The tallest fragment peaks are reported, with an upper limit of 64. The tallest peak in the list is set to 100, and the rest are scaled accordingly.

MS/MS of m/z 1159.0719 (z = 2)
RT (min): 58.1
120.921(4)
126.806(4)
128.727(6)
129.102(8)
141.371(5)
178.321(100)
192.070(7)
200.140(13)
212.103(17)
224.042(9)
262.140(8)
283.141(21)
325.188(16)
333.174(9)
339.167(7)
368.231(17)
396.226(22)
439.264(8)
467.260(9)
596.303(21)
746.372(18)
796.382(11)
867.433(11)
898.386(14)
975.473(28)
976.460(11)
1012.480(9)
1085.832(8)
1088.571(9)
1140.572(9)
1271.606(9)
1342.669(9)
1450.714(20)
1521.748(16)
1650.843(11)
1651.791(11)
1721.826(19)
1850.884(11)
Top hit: APNLAEAEASFQITQGGIADAKD, 99%
Mods: none
Calculated mass: 2316.1234 Da
Precursor error: +2.5 ppm
Explained intensity: 58%
Bonds covered: 11 of 22
Peptide ends: one end was not made by the enzyme
Fragment annotation: y10 = 975.47; b4 = 396.23; b3 = 283.14; b6 = 596.30; y14 = 1450.71; y17 = 1721.83; y8 = 746.37; int. PN = 212.10; a4 = 368.23; y15 = 1521.75; int. PNL = 325.19; int. AK = 200.14; y18 = 1850.88; b9 = 867.43; b8 = 796.38; y11 = 1088.57; b13 = 1342.67; y3 = 333.17; b5 = 467.26; a5 = 439.26; y2 = 262.14

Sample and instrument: Experimental condition: organism: Arabidopsis thaliana; material: recombinant DMC1 protein purified from Escherichia coli; treatment: in vitro ubiquitination assay. enzyme=trypsin. Tandem mass spectra were obtained on Orbitrap Fusion Lumos.